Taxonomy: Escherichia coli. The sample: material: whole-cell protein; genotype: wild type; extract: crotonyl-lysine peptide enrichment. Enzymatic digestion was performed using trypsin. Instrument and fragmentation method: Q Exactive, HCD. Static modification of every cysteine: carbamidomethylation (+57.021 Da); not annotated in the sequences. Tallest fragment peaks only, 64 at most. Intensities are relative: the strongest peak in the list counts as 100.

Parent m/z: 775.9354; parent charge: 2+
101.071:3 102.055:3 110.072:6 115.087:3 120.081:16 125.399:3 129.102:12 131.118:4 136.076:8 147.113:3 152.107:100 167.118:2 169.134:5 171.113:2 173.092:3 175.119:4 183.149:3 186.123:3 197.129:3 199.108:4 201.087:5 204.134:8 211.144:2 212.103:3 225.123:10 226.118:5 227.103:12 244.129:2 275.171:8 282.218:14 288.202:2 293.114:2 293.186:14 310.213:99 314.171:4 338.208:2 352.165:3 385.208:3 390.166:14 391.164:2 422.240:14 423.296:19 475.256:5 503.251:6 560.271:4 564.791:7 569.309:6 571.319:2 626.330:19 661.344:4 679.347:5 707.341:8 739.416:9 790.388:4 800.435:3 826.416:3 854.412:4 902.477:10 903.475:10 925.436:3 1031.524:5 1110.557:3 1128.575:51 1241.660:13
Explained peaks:
147.113 → y1
204.134 → y2
275.171 → y3
422.240 → y4
569.309 → y5
626.330 → y6
739.416 → y7
902.477 → y8
1031.524 → y9
1128.575 → y10
564.791 → y10 2+
1241.660 → y11
310.213 → b2
423.296 → b3
129.102 → y1-H2O
186.123 → y2-H2O
1110.557 → y10-H2O
293.186 → b2-NH3
282.218 → a2
171.113 → int(LG)
183.149 → int(LP-CO)
199.108 → int(PE-CO)
211.144 → int(LP)
227.103 → int(PE)
293.114 → int(EY)
352.165 → int(GFF)
390.166 → int(PEY)
503.251 → int(LPEY)
560.271 → int(PEYLG)
707.341 → int(PEYLGF)
102.055 → immonium E
120.081 → immonium F
136.076 → immonium Y
903.475 → y8 isotope
Plausible peptides:
#1 IK(cr)LPEYLGFFAGK | 0.99
PTMs: crotonylation on K2 | Elemental formula: C78H115N15O18 | Calculated mass: 1549.8545 Da | Matched intensity: 67% | Cleavages seen: 11 of 12 | Protein match: PTS system glucose-specific EIICB component (ptsG, P69788) | Location: 138-150 | Observed mass: 1549.856 Da | Order not shown by the fragments: I1-K2